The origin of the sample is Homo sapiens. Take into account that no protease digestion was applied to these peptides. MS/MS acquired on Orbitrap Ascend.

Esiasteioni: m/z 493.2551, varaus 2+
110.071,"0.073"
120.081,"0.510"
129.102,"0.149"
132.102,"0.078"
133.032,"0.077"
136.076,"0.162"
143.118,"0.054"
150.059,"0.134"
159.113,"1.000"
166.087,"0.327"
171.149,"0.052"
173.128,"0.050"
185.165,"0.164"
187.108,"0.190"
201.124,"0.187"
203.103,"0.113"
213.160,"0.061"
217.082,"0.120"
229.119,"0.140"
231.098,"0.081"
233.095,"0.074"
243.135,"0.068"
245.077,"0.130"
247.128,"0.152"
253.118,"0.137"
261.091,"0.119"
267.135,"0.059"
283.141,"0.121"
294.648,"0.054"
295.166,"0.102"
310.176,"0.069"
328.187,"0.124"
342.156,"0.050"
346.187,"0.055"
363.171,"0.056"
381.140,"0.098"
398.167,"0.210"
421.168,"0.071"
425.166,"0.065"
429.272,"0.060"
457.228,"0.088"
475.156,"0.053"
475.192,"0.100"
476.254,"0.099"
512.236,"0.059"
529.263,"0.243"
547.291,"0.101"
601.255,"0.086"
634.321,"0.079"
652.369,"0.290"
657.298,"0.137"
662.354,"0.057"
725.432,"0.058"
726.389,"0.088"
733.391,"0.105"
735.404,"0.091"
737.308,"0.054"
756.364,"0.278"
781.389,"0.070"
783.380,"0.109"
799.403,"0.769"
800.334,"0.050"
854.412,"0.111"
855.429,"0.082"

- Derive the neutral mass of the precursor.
  984.496 Da, from (m/z − 1.00728) × 2.

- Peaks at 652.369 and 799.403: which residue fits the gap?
  Delta = 147.034; match: methionine (M) with oxidation (residue mass 147.035).

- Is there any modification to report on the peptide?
  Yes; oxidation on M3.

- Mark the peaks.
  y1: 166.09
y2: 253.12
y6: 652.37
y7: 799.40
b2: 187.11
b6: 662.35
b7: 733.39
y7-CH4SO: 735.40
y7-H2O: 781.39
a2: 159.11
internal M(ox)SK: 363.17
internal M(ox)SKL: 476.25
imm F: 120.08

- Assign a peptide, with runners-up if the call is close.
  SVM(ox)SKLASF
ID confidence: 0.99

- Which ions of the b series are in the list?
  b2, b6 and b7.

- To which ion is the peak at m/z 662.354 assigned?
  The m/z 662.354 peak is b6, meaning the first 6 residues (SVMSKL), charge 1+.